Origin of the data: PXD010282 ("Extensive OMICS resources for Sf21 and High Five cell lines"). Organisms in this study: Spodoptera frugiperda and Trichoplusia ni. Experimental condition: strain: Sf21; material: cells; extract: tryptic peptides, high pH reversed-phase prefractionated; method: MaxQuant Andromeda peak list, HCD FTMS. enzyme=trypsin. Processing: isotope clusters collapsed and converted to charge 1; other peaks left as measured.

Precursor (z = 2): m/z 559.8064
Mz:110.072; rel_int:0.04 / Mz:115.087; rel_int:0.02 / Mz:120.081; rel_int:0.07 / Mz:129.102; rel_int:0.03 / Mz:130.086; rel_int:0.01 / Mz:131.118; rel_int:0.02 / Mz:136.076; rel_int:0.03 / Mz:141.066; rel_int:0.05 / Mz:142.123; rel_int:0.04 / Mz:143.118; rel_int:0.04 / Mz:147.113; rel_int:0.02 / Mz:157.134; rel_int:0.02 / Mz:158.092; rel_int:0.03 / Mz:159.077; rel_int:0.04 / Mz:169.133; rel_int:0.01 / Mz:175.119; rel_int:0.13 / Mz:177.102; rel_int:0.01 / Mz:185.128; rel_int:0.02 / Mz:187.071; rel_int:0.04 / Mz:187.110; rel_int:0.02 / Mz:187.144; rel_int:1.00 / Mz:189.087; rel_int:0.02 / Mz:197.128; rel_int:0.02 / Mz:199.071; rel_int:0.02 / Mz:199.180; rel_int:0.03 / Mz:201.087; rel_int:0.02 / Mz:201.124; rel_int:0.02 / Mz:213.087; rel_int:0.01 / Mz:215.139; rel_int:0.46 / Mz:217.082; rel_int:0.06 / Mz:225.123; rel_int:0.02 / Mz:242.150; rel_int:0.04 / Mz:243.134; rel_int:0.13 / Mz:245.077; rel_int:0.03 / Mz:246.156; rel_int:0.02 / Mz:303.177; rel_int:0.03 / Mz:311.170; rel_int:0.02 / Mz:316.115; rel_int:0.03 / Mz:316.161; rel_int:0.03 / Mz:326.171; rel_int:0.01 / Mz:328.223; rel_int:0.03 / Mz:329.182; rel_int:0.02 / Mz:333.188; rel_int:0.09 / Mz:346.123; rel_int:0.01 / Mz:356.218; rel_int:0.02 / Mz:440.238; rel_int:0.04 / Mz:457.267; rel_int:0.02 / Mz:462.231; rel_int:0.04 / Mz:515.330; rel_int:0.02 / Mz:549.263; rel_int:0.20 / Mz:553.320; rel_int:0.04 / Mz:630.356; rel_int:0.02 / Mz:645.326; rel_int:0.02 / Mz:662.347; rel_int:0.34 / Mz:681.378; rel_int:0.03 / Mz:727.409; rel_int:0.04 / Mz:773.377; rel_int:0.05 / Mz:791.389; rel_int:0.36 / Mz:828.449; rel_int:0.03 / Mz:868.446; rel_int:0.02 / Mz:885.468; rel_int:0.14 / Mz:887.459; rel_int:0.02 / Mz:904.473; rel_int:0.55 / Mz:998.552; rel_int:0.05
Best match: TIIELSESAR
Confidence: confident
Runners-up: -
Mods: none | From protein: Palmitoyltransferase (LOC118263514, A0A2H1VR64) | Measured neutral mass: 1117.598 Da | Stretches of unproven order: T1-I2
Assigned peaks:
141.066	internal-SA-H2O
158.092	y1-NH3
159.077	internal-SA
175.119	y1
187.144	a2
189.087	internal-SE-CO
197.128	b2-H2O
199.071	internal-SE-H2O
201.124	internal-LS
215.139	b2
217.082	internal-SE
225.123	internal-IE-H2O
243.134	internal-IE
246.156	y2
316.161	y3-NH3
328.223	b3
333.188	y3
356.218	internal-IIE
457.267	b4
462.231	y4
549.263	y5
645.326	y6-NH3
662.347	y6
773.377	y7-H2O
791.389	y7
904.473	y8